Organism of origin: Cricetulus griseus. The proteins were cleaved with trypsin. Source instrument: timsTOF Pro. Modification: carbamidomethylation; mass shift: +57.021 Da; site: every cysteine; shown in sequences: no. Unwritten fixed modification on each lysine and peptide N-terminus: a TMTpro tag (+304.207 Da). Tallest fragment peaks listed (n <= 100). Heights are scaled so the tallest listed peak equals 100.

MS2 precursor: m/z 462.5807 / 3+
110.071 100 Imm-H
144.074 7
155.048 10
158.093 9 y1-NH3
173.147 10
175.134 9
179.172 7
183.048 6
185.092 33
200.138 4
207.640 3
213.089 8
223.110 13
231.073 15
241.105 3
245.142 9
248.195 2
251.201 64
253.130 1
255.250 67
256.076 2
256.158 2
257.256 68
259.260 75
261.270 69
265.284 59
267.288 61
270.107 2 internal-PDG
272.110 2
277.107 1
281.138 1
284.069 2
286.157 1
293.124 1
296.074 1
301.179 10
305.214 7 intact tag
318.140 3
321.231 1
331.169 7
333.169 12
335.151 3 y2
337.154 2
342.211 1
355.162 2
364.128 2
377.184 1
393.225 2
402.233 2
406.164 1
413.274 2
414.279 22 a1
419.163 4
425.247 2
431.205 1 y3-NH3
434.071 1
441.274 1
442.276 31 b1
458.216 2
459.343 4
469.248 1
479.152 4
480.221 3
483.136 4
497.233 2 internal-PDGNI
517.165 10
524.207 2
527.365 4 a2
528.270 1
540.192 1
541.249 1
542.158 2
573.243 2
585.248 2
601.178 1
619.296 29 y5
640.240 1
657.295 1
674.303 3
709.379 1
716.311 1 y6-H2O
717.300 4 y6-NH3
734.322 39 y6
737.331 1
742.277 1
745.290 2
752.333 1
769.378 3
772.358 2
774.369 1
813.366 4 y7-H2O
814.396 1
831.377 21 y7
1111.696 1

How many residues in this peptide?
Number of residues: 9.

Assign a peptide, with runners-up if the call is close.
* HLPDGNICR, 0.99

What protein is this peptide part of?
Biphenyl hydrolase like (Bphl, G3IEG5), residues 218 to 226.